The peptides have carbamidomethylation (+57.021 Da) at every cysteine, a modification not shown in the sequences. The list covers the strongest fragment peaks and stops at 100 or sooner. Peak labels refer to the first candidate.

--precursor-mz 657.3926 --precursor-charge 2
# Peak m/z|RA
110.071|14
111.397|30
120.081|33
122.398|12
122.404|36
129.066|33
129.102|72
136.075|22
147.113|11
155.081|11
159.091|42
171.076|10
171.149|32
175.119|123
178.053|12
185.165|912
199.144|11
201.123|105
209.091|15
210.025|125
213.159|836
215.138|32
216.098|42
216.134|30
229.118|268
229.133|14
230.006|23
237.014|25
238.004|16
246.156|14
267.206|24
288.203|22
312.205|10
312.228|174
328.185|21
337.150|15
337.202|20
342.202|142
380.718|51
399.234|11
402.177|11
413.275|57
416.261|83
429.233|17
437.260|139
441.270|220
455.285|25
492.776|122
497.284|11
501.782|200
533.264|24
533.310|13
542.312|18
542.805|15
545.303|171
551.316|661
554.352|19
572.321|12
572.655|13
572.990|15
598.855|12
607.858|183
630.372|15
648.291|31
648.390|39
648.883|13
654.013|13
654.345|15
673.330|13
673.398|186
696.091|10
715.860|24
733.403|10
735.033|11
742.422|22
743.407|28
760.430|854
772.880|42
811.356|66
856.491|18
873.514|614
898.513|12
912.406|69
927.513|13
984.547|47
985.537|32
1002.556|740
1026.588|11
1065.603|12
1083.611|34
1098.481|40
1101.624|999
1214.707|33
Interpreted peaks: 175.119 -> y_1, 185.165 -> a_2, 201.123 -> int LS, 213.159 -> b_2, 216.134 -> int SK, 229.118 -> int VE, 288.203 -> y_2, 312.228 -> b_3, 337.202 -> y_5 2+, 342.202 -> int IVE, 380.718 -> y_6 2+, 399.234 -> y_3-NH3, 413.275 -> a_4, 416.261 -> y_3, 429.233 -> int VELS, 437.260 -> y_7 2+, 441.270 -> b_4, 455.285 -> int IVEL, 492.776 -> y_8-H2O 2+, 501.782 -> y_8 2+, 542.312 -> y_9-H2O 2+, 542.805 -> y_9-NH3 2+, 545.303 -> y_4, 551.316 -> y_9 2+, 554.352 -> b_5, 598.855 -> y_10-H2O 2+, 607.858 -> y_10 2+, 648.390 -> precursor-H2O 2+, 648.883 -> precursor-NH3 2+, 673.398 -> y_5, 742.422 -> y_6-H2O, 743.407 -> y_6-NH3, 760.430 -> y_6, 856.491 -> y_7-NH3, 873.514 -> y_7, 984.547 -> y_8-H2O, 985.537 -> y_8-NH3, 1002.556 -> y_8, 1026.588 -> b_9, 1083.611 -> y_9-H2O, 1101.624 -> y_9, 1214.707 -> y_10
Proposed peptides:
  VIVELSKEQIR - 0.50
  VIVEISKEQIR - 0.50

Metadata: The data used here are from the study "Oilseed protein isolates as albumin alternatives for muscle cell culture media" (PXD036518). Recorded for this sample: organism: Glycine max; material: soybean protein isolate; extract: alkaline extraction, acid precipitation, soluble at pH 7.2, ultrafiltration 3 kDa. Digestion was done with trypsin. Spectra were acquired by HCD fragmentation; the instrument was Orbitrap Exploris 480.